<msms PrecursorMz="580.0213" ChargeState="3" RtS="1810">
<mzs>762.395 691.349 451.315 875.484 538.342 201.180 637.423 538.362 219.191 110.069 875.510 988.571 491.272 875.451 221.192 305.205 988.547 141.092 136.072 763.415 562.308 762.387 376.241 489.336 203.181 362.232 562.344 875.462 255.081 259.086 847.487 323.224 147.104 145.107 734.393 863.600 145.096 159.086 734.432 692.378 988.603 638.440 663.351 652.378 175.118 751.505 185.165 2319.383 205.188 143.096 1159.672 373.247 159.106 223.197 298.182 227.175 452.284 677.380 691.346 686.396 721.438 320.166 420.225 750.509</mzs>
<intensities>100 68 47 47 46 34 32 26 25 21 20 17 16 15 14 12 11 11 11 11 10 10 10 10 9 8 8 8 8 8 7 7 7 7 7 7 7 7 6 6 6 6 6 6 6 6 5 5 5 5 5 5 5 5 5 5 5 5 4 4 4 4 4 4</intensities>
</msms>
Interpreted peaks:
mz,ion
762.40,b5
691.35,b4
451.32,y1
875.48,b6
538.34,y2
637.42,y3
988.57,b7
491.27,b2
562.31,b3
362.23,b1
734.39,a5
863.60,y5
227.18,int. IL
750.51,y4
Proposed peptide: [iTRAQ8plex]-GEAEAILLVSK[iTRAQ8plex]
ID confidence: 99%
Next best: n/a
Modifications: an iTRAQ 8-plex tag on the N-terminus and an iTRAQ 8-plex tag on K11
Error: -4.4 ppm
Bonds covered: 10 of 10
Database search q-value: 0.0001
Residues the ladder does not order: none

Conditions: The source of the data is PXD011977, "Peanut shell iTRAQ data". Origin (species): Arachis hypogaea. The sample: run type: fraction series; material: shell; extract: high-pH reversed-phase peptide fraction; itraq channels: mixed treatment conditions. Enzyme used for proteolysis: trypsin. Which instrument? TripleTOF 5600.